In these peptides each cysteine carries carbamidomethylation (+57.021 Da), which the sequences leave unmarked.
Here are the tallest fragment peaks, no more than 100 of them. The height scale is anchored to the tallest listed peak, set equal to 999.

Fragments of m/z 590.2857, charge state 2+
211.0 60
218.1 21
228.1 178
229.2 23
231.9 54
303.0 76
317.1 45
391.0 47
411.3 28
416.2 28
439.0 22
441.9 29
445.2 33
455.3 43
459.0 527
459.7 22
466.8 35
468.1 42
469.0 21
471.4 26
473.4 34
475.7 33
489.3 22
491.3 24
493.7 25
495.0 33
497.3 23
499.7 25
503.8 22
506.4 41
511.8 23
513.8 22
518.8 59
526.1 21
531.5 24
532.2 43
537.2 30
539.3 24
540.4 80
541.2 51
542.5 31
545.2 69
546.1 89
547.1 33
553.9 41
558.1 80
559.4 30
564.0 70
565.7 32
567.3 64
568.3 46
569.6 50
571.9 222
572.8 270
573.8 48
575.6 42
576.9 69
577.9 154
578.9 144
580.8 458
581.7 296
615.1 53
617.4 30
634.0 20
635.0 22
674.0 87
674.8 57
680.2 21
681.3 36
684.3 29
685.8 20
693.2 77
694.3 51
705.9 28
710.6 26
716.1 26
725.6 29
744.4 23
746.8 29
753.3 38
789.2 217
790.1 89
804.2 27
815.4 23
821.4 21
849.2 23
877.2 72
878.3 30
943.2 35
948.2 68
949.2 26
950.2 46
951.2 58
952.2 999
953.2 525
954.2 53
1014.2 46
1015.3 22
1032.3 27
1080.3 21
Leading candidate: VQYDEELAGR
Probability: 0.99
Modifications: none; Chemical formula: C50H78N14O19; Calculated monoisotopic mass: 1178.5568 Da; Precursor mass error: +0.1 ppm; Matched intensity: 42%; Backbone bonds with an ion: 8 of 9; Protein: Aminopeptidase (KP509_09G084800, A0A8T2U8N0); Position in protein: 584-593; Protein's organism: Ceratopteris richardii; Residues the ladder does not order: G9-R10
Fragment matches:
b2-NH3	211.0
b2	228.1
y2	231.9
y3	303.0
b3	391.0
y4	416.2
y5	545.2
parent-H2O 2+	580.8
b5	635.0
y6	674.0
y7	789.2
y7 isotope	790.1
b7	877.2
b7 isotope	878.3
b8	948.2
b8 isotope	949.2
y8	952.2
y8 isotope	953.2
y9	1080.3

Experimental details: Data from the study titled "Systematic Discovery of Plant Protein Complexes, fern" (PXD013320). Sample: Ceratopteris richardii. Conditions of this sample: run type: fraction series; material: frond extract; extract: native extract, size exclusion chromatography. Digested with trypsin. Measurements were performed with Orbitrap Fusion as the instrument. Fragment tolerance: 0.5 m/z.